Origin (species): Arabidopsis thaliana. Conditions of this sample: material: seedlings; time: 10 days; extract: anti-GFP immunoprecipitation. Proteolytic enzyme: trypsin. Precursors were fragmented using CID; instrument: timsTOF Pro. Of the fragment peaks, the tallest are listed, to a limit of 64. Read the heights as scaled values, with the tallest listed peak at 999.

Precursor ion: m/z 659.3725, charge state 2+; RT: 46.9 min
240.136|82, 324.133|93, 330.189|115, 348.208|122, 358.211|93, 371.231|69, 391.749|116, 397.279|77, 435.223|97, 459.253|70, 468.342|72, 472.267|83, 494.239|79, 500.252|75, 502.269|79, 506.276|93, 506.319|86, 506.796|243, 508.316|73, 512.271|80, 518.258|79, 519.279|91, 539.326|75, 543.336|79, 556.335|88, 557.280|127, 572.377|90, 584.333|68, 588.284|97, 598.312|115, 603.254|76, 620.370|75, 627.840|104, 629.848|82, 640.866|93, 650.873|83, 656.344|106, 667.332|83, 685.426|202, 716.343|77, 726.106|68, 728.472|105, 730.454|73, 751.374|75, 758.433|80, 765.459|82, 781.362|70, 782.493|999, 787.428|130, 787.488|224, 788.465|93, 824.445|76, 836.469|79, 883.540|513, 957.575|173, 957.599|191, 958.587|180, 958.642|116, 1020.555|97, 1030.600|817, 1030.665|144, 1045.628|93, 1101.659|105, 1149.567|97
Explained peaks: [(782.49, "y7"), (1030.60, "y9"), (883.54, "y8"), (506.80, "y9-H2O(2+)"), (685.43, "y6"), (391.75, "y7(2+)"), (435.22, "b4"), (358.21, "y3"), (556.34, "y10-H2O(2+)"), (650.87, "precursor-NH3(2+)"), (765.46, "y7-NH3"), (518.26, "b5-H2O"), (539.33, "internal-PLLTN"), (459.25, "y4")]
Peptide: TSVFTPLLTNPK
Estimated confidence: almost certain
PTMs: none
Monoisotopic mass: 1316.7340 Da
Bonds covered: 6 of 11
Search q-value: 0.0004
Order taken from the database: T1-V3, N10-K12